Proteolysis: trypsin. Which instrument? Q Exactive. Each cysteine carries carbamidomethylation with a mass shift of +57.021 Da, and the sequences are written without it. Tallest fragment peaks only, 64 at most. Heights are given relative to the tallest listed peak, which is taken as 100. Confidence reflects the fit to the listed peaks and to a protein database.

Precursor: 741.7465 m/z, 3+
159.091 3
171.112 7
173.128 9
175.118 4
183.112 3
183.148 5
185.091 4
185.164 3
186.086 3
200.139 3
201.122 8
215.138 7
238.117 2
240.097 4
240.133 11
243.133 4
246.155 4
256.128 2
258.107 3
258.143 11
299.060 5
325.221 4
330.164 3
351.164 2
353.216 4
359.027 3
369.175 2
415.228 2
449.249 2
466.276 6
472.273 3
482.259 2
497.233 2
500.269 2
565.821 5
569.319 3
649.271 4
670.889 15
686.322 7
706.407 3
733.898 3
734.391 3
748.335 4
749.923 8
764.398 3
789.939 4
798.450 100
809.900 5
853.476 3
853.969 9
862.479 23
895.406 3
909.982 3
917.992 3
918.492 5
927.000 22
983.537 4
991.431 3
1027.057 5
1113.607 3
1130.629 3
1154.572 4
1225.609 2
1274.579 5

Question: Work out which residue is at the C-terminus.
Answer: Arginine, i.e. R.

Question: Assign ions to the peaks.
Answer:
| m/z | ion |
|---|---|
| 175.12 | y1 |
| 466.28 | y4 |
| 764.40 | y7 |
| 1130.63 | y10 |
| 565.82 | y10^2 |
| 670.89 | y12^2 |
| 706.41 | y13^2 |
| 749.92 | y14^2 |
| 798.45 | y15^2 |
| 862.48 | y16^2 |
| 927.00 | y17^2 |
| 983.54 | y18^2 |
| 1027.06 | y19^2 |
| 171.11 | b2 |
| 258.14 | b3 |
| 500.27 | b5 |
| 449.25 | y4-NH3 |
| 1113.61 | y10-NH3 |
| 789.94 | y15-NH3^2 |
| 853.48 | y16-H2O^2 |
| 853.97 | y16-NH3^2 |
| 917.99 | y17-H2O^2 |
| 918.49 | y17-NH3^2 |
| 240.13 | b3-H2O |
| 353.22 | b4-H2O |
| 482.26 | b5-H2O |
| 472.27 | a5 |
| 173.13 | internal LS-CO |
| 183.11 | internal LS-H2O |
| 185.09 | internal PS |
| 201.12 | internal LS |
| 215.14 | internal LE-CO |
| 238.12 | internal PSA-H2O |
| 240.10 | internal EQ-H2O |
| 243.13 | internal LE |
| 256.13 | internal PSA |
| 258.11 | internal EQ |
| 330.16 | internal SLE |

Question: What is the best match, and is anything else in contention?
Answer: GLSLEQPSAPLPLRPSNPPPR (prob. 0.99)

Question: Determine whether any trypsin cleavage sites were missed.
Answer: No site was missed.

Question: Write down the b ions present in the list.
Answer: b2, b3 and b5.

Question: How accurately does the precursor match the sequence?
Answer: Expected m/z 741.7463; deviation +0.2 ppm.